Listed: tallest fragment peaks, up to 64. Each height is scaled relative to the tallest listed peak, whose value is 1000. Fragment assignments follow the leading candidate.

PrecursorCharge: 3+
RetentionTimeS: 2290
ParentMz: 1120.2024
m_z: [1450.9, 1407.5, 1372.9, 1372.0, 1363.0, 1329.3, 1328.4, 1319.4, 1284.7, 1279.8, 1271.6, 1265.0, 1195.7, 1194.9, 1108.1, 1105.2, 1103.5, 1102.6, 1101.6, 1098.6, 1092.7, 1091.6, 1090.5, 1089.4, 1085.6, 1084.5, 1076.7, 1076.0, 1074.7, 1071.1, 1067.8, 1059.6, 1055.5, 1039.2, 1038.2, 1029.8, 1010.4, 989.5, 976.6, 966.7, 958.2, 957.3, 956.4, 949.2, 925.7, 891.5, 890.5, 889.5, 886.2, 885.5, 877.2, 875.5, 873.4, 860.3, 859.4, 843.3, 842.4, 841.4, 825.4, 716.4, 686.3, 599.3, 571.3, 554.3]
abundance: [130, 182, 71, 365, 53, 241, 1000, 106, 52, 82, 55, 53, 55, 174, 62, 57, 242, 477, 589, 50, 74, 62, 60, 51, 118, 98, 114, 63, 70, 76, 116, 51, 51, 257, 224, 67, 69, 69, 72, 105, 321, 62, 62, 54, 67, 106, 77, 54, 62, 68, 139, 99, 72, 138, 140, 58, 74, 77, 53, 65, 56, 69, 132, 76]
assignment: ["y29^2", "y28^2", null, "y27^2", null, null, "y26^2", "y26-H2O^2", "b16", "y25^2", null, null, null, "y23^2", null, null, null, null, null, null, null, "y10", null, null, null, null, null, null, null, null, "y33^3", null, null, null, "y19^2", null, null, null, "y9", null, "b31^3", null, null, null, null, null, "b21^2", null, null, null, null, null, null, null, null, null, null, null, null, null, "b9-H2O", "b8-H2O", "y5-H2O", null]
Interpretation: ASGDGASASPGLGANAPEATPDHVHDNSVSTISLR
Posterior probability: 0.90
Close rivals: none close
Molecular formula: C138H220N44O54; Theoretical neutral mass: 3357.5822 Da; Precursor error: +1.0 ppm; Protein's organism: Chlamydomonas reinhardtii; Observed mass: 3357.585 Da; Residues whose order the peaks leave open: A1-S2, G3-A6, G11-L12, G13-A16, P17-P21, D22-H25, N27-T31, I32-R35

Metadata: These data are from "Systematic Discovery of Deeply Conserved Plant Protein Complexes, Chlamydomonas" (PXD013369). The sample is from Chlamydomonas reinhardtii. The sample: run type: fraction series; material: whole cells; fraction: 50. Digest: trypsin. Fragmentation | CID. Fragment m/z values are accurate only to about 0.5.